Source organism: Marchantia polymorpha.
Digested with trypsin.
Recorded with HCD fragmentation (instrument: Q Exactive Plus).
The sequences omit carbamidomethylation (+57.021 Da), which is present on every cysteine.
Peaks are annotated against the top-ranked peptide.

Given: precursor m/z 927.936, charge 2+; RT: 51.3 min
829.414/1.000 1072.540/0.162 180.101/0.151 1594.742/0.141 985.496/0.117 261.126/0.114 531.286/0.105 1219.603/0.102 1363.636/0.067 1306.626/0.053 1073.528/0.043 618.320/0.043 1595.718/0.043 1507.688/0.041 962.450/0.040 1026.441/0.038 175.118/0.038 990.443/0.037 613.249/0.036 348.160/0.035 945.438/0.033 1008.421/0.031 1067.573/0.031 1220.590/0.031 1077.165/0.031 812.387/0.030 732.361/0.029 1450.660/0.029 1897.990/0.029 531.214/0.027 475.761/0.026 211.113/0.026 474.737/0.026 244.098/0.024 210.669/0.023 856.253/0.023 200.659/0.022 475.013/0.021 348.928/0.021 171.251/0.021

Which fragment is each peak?
ion	m/z
y1 +R	175.118
y5	531.286
y6 +S	618.320
y7 +N	732.361
y8 +P	829.414
y10 +GV	985.496
y11 +S	1072.540
y12 +F	1219.603
y13 +S	1306.626
y14 +G	1363.636
y16 +GS	1507.688
y17 +S	1594.742
b2 +LM[Oxidation]	261.126
b3 +S	348.160
b11	1026.441
y8-NH3	812.387
b6-H2O	531.214
b11-CH4SO	962.450

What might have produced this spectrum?
  LM[Oxidation]SGSGSFSGVPNSPSTAR (prob. 0.99)

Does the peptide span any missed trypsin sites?
There are none.

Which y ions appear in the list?
y1, y5, y6, y7, y8, y10, y11, y12, y13, y14, y16 and y17.